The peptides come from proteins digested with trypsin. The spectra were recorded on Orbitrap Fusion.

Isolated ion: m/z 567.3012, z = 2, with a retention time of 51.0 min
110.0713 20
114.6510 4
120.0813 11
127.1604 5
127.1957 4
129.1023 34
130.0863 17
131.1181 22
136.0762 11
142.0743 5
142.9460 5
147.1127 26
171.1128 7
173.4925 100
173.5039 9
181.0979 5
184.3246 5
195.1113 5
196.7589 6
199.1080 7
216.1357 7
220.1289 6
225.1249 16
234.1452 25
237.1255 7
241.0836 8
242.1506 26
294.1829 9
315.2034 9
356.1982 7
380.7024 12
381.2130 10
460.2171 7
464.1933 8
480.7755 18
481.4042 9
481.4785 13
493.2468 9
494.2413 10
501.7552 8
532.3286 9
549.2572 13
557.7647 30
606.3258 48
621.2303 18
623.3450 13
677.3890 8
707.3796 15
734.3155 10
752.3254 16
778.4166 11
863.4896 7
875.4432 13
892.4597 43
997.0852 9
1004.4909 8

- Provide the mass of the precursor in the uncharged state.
  Applying (m/z − 1.00728) × 2 yields 1132.588 Da.

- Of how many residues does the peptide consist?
  Number of residues: 10.

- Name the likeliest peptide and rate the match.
  * LQNATPTNFK - 0.99

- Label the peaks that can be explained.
  y1+ (147.1127), y2+ (294.1829), y5+ (606.3258), y6+ (707.3796), y7+ (778.4166), y8+ (892.4597), b2+ (242.1506), b3+ (356.1982), y1-H2O+ (129.1023), y1-NH3+ (130.0863), y7-H2O++ (380.7024), y8-NH3+ (875.4432), y9-H2O++ (501.7552), b2-NH3+ (225.1249), imm. F (120.0813)

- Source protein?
  Testis-expressed protein 10 (TEX10, Q9NXF1), residues 25 to 34.

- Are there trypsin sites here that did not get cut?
  None.

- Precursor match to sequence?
  Computed m/z 567.3011, giving +0.2 ppm error.

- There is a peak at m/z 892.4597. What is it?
  m/z 892.4597 is y8+: the last 8 residues (NATPTNFK), charge 1+.